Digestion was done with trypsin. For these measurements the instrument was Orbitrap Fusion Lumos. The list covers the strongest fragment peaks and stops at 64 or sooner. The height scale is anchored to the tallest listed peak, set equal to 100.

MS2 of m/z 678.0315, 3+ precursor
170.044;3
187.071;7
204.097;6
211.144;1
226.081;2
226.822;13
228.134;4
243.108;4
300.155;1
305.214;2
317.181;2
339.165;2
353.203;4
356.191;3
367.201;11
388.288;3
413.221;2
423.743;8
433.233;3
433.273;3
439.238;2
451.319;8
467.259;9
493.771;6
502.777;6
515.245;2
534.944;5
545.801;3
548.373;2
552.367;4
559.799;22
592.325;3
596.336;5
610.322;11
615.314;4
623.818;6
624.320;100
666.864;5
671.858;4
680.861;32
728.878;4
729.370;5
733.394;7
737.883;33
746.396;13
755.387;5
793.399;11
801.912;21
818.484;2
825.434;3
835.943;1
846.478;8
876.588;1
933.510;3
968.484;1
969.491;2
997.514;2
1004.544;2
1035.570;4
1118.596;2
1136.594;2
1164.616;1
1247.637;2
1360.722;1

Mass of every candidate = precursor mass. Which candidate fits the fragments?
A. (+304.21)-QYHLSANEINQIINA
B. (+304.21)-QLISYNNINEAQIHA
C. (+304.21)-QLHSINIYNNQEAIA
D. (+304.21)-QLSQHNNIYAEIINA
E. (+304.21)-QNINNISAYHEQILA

Best fit: A
Match counts for b and y ions: 20 for A, 1 for B, 1 for C, 5 for D and 1 for E.

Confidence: almost certain
Fragment matches: {"204.10": "y2", "317.18": "y3", "433.27": "b1", "596.34": "b2", "733.39": "b3", "367.20": "b3++", "846.48": "b4", "423.74": "b4++", "933.51": "b5", "467.26": "b5++", "1004.54": "b6", "502.78": "b6++", "1118.60": "b7", "559.80": "b7++", "1247.64": "b8", "624.32": "b8++", "1360.72": "b9", "680.86": "b9++", "737.88": "b10++", "801.91": "b11++", "187.07": "y2-NH3", "300.16": "y3-NH3", "493.77": "b6-H2O++", "615.31": "b8-H2O++", "671.86": "b9-H2O++", "728.88": "b10-H2O++", "729.37": "b10-NH3++", "793.40": "b11-NH3++", "818.48": "a4", "228.13": "int IN", "243.11": "int NQ", "356.19": "int INQ", "305.21": "tag ion"}